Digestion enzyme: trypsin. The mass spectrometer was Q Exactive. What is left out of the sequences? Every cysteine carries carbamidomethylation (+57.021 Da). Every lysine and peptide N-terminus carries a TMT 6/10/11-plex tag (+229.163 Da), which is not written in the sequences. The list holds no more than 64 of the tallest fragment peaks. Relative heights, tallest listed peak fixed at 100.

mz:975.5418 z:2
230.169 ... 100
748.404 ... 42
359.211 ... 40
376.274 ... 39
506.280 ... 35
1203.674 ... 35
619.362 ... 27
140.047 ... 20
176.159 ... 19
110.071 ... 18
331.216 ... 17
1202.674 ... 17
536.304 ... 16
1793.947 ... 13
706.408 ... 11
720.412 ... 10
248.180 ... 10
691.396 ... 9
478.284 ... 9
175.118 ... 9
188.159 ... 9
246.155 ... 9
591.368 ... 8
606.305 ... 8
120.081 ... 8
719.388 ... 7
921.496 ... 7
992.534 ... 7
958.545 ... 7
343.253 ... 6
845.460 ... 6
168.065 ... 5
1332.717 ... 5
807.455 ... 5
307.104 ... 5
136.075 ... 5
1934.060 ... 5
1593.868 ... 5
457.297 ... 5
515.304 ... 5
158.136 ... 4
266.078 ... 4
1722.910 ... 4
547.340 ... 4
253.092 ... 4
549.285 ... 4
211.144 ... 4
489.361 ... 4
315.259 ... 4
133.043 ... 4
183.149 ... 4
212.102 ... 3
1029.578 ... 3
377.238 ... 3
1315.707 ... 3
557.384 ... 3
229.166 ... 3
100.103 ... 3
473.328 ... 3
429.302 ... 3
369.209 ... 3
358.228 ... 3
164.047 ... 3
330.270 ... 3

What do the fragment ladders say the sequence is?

In neutral form, the 2+ precursor at m/z 975.5418 has a mass of 1949.069 Da.

y ions in order from the C-terminus, measured from water plus a proton (19.018):
y1 376.274: +357.256 = K(+229.16)
y2 536.304: +160.030 = C(+57.02)
y4 706.408: +170.104 = tentatively A + V, or G + L/I, order unknown
y5 807.455: +101.047 = T
y6 921.496: +114.041 = N
y7 992.534: +71.038 = A
y9 1202.674: +210.140 = tentatively L/I + P, order unknown
Intact peptide (MH+) less the final y ion: 747.40 = a gap, not read here

b ions: N-terminus first, starting mass one proton (1.007):
b1 359.211: +358.204 = E with the terminal +229.16
b2 506.280: +147.069 = F
b3 619.362: +113.082 = L/I
b4 748.404: +129.042 = E
b5 845.460: +97.056 = P
b6 958.545: +113.085 = L/I
b7 1029.578: +71.033 = A

That gives EFLEPLANT[170.104]CK; these steps do not settle the rest. L is written for L/I.

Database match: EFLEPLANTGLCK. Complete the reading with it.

Gap 170.104 -> GL (170.106)
Peptide mass: 1949.070 Da (calculated).

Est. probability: 99%
Ions assigned:
imm. F: 120.08
imm. C(cam): 133.04
int. PL-CO: 183.15
int. PL: 211.14
whole tag: 230.17
a1: 331.22
b1: 359.21
y1: 376.27
a2: 478.28
b2: 506.28
y2: 536.30
a3: 591.37
b3: 619.36
y4: 706.41
a4: 720.41
b4: 748.40
y5: 807.46
b5: 845.46
y6: 921.50
b6: 958.55
y7: 992.53
b7: 1029.58
y9: 1202.67